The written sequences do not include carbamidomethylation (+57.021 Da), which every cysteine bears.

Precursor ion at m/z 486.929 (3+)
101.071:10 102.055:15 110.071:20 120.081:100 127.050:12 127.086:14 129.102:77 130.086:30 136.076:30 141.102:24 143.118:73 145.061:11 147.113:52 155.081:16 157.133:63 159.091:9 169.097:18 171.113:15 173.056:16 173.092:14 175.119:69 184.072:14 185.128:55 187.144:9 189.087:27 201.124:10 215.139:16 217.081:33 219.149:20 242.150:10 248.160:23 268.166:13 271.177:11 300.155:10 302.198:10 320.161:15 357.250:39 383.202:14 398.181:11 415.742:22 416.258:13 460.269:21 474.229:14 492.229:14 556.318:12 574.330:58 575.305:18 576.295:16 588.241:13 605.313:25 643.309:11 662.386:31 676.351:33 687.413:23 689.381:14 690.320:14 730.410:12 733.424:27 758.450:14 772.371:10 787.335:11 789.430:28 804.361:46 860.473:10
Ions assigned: {"y1": 175.12, "y3": 416.26, "y5": 574.33, "y6": 687.41, "y7": 758.45, "b1": 171.11, "b2": 300.16, "b4": 588.24, "b6": 772.37, "y2-NH3": 271.18, "y5-H2O": 556.32, "a1": 143.12, "internal ALG": 242.15, "Q immonium": 101.07, "E immonium": 102.06}
Assignment: [+42.0106]-KEQCLALGTQLR, probability 0.65

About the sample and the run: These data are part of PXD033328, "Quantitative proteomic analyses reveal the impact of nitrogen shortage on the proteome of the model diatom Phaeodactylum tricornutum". Organism of origin: Phaeodactylum tricornutum. Enzymatic digestion was performed using trypsin. The fragmentation method was HCD, and the measurements were made on Q Exactive HF.